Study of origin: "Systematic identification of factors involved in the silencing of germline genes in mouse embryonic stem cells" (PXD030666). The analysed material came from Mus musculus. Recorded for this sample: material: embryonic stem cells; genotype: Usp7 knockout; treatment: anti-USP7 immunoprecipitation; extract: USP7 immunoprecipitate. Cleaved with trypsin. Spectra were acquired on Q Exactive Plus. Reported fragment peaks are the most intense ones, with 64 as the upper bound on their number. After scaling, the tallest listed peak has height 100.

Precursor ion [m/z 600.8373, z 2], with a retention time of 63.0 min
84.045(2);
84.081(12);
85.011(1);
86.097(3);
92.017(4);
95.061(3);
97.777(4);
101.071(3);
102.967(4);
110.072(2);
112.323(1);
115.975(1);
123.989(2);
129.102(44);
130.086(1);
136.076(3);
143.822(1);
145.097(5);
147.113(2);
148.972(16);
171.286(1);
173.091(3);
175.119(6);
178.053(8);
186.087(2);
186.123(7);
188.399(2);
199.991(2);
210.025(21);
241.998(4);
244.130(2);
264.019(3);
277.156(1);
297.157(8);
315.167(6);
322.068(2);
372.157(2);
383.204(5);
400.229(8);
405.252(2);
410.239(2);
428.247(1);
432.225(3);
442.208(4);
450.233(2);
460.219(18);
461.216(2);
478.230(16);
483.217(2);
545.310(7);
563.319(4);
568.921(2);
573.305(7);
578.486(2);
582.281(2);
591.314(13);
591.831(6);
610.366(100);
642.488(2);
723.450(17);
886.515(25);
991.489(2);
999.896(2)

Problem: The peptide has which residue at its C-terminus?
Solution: R = arginine.

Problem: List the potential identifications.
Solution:
  EGKYIPLPQR (confidence 0.90)

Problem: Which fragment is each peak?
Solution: 84.045 -> imm(E-H2O); 84.081 -> imm(K-NH3); 86.097 -> imm(L/I); 101.071 -> imm(Q); 136.076 -> imm(Y); 175.119 -> y1; 186.123 -> internal GK; 277.156 -> internal YI; 297.157 -> b3-H2O; 315.167 -> b3; 383.204 -> y3-NH3; 400.229 -> y3; 405.252 -> internal KYI; 450.233 -> a4; 460.219 -> b4-H2O; 478.230 -> b4; 563.319 -> a5; 573.305 -> b5-H2O; 591.314 -> b5; 591.831 -> precursor-H2O++; 610.366 -> y5; 723.450 -> y6; 886.515 -> y7

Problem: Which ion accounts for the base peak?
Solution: The ion at m/z 610.366 is y5, corresponding to the last 5 residues (PLPQR), charge 1+.